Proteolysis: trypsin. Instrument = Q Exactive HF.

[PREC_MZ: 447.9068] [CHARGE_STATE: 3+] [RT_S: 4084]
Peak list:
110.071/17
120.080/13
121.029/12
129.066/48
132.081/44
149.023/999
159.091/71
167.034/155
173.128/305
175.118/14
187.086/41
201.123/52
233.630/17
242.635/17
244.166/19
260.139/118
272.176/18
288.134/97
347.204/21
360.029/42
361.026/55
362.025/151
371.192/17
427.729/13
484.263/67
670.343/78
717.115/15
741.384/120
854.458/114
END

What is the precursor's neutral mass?
With 1.00728 as the proton mass, (m/z − 1.00728) × 3 = 1340.699 Da.

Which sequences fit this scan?
SLTWLAWHTAR
Confidence: confident, 99%

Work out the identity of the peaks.
110.07: Imm-H, 159.09: Imm-W, 173.13: a2, 175.12: y1, 201.12: b2, 233.63: y4-H2O++, 242.64: y4++, 347.20: y3, 371.19: y6++, 427.73: y7++, 484.26: y4, 670.34: y5, 741.38: y6, 854.46: y7

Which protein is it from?
DUF664 domain-containing protein (IGS65_000680, A0AAX1K2N7), residues 44 to 54.

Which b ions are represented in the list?
b2.